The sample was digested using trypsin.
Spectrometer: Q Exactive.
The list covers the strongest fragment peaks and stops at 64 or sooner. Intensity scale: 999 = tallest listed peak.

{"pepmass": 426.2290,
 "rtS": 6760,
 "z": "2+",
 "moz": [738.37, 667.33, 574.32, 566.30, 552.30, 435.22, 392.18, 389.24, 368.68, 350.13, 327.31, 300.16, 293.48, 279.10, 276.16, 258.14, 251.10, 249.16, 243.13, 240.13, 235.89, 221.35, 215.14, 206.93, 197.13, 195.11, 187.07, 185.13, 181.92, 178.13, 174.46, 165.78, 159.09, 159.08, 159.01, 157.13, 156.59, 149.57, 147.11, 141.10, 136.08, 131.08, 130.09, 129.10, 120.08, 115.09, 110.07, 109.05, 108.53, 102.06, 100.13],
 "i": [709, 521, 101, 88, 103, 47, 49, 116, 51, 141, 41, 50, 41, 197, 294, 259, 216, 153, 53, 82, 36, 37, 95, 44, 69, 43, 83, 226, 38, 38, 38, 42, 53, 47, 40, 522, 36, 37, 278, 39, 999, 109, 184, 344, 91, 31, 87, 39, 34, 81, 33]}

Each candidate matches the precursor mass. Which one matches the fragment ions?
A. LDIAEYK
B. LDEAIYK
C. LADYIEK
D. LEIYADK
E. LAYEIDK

C fits best. Matched b and y ions: 2 for A, 2 for B, 8 for C, 3 for D and 4 for E.

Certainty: 0.99
Explained peaks:
147.11 y1
276.16 y2
389.24 y3
552.30 y4
667.33 y5
738.37 y6
185.13 b2
300.16 b3
129.10 y1-H2O
130.09 y1-NH3
258.14 y2-H2O
157.13 a2
159.08 int AD-CO
187.07 int AD
215.14 int IE-CO
243.13 int IE
251.10 int DY-CO
279.10 int DY
350.13 int ADY
392.18 int DYI
102.06 immonium E
136.08 immonium Y